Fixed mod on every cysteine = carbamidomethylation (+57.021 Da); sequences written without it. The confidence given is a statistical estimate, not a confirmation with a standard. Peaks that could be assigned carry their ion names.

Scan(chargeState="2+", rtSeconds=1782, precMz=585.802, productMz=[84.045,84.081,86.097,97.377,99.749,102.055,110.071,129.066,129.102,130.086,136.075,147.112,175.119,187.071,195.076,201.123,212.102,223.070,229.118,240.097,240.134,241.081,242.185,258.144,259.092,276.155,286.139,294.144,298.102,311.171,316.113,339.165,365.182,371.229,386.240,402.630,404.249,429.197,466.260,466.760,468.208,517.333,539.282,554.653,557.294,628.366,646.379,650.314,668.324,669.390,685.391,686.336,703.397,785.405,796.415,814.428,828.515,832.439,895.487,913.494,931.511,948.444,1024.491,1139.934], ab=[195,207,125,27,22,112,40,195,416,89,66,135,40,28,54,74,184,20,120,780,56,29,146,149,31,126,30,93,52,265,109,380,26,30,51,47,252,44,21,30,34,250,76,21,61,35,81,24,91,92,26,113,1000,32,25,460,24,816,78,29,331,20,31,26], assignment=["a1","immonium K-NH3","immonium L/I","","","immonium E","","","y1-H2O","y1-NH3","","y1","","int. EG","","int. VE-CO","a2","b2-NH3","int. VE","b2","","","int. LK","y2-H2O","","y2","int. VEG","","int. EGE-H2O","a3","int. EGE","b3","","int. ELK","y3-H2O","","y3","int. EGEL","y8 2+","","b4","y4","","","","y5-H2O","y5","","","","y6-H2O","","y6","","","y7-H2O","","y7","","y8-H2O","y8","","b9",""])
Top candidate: [-17.0265]-QQVEGELKEK
Reliability: confident
Competing matches: -
Formula: C50H83N13O19 | Monoisotopic mass: 1169.5928 Da | Intensity explained: 83% | Backbone bonds with an ion: 8 of 9 | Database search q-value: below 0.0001 | Precursor neutral mass: 1169.589 Da | Order not fixed by the main ion series: Q1-Q2

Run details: Organism: Schistosoma mansoni. The sample: material: esophageal fragment of adult worm; time: adult, 45 days after mouse infection. Proteins were digested with trypsin. The peptides were measured on Q Exactive HF.